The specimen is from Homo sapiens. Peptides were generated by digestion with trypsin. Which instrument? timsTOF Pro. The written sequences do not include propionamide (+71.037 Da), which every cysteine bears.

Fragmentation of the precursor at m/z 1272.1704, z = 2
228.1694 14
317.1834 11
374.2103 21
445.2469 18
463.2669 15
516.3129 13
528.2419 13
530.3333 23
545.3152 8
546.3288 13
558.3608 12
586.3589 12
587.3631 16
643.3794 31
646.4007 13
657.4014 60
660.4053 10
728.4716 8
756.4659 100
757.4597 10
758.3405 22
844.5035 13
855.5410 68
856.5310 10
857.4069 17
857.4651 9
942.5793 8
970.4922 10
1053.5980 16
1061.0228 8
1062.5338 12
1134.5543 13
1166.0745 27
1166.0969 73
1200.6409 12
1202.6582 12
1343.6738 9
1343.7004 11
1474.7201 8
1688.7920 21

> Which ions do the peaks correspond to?
528.2419 y4, 758.3405 y6 +TE, 857.4069 y7 +V, 970.4922 y8 +I, 1343.7004 y11 +PIY, 1688.7920 y14 +SEE, 1061.0228 y18²⁺, 1166.0969 y20²⁺ +PL, 586.3589 b5, 657.4014 b6 +A, 756.4659 b7 +V, 855.5410 b8 +V, 942.5793 b9 +S, 1200.6409 b11 +EE, 317.1834 y3-CH4SO, 1053.5980 b10-H2O, 728.4716 a7, 374.2103 internal PLY, 445.2469 internal PLYA, 643.3794 internal PLYAVV

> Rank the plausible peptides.
LVPLYAVVSEEPIYIVTEFM[Oxidation]SK, probability 0.99

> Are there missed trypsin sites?
Count: 0.

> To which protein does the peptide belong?
Tyrosine-protein kinase Yes (YES1, P07947), residues 332 to 353.

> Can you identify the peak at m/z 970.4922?
m/z 970.4922 is labelled y8, which refers to the last 8 residues (IVTEFMSK), charge 1+.